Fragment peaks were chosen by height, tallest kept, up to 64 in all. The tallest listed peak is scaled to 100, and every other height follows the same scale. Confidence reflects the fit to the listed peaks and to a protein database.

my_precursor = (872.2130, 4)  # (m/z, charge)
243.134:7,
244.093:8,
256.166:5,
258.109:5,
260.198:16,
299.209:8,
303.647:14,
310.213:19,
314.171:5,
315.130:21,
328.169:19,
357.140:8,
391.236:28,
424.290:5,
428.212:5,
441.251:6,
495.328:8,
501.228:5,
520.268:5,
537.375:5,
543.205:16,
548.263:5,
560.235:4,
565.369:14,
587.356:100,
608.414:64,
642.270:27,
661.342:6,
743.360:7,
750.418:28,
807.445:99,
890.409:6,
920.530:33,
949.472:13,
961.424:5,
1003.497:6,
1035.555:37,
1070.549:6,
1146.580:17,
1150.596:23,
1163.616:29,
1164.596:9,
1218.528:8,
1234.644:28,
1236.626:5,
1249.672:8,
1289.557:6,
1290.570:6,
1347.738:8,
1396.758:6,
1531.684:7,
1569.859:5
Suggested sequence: AKVPVIPGSDGEVFTAQEALEIAQDIGYPVMLK
P(correct): 99%
Monoisotopic mass: 3484.8164 Da
Mass error: +1.9 ppm
Bonds covered: 16 of 32
Neutral mass: 3484.823 Da
Order not shown by the fragments: A1-V3, P4-V5, P7-E12, T15-E21, P29-V30, L32-K33
Peaks accounted for: 260.198: y2; 391.236: y3; 587.356: y5; 750.418: y6; 807.445: y7; 920.530: y8; 1035.555: y9; 1163.616: y10; 1234.644: y11; 1347.738: y12; 299.209: b3; 495.328: b5; 608.414: b6; 1150.596: b12; 1249.672: b13; 1396.758: b14; 1146.580: y10-NH3; 243.134: int. LE; 244.093: int. QD; 258.109: int. QE; 310.213: int. PVI; 314.171: int. EAL; 315.130: int. AQD; 328.169: int. PVM; 357.140: int. PGSD; 424.290: int. KVPV; 428.212: int. IAQD; 441.251: int. PVML; 543.205: int. PGSDGE

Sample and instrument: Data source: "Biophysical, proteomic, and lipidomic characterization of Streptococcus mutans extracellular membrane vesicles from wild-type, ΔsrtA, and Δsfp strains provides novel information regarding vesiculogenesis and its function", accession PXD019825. The biological material was derived from Streptococcus mutans serotype C. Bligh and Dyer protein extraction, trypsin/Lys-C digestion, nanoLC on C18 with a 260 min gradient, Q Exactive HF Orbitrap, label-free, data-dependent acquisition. Conditions of this sample: material: cytoplasmic membrane; medium: Terleckyj defined medium; genotype: sfp deletion. The protease used was trypsin. Acquisition was done on Q Exactive HF.